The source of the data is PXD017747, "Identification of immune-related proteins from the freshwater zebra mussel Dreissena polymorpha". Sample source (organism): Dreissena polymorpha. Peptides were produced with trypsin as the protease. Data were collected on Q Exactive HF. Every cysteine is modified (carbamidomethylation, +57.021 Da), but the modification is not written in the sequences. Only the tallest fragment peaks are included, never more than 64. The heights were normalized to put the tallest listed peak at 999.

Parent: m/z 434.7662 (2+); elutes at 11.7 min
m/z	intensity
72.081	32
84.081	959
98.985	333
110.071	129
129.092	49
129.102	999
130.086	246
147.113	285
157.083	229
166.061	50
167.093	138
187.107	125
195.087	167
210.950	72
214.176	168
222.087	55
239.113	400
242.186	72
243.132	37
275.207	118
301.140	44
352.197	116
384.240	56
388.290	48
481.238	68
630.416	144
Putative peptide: THLEIKK
Confidence in the match: 0.99
Calculated mass: 867.5178 Da
Mass error: +0.1 ppm
Intensity explained: 69%
Backbone bonds with an ion: 6 of 6
Precursor neutral mass: 867.518 Da
Peak labels: 129.102 -> y1-H2O | 84.081 -> imm. K-NH3 | 239.113 -> b2 | 147.113 -> y1 | 130.086 -> y1-NH3 | 630.416 -> y5 | 110.071 -> imm. H | 275.207 -> y2 | 352.197 -> b3 | 481.238 -> b4 | 384.240 -> y6(2+) | 388.290 -> y3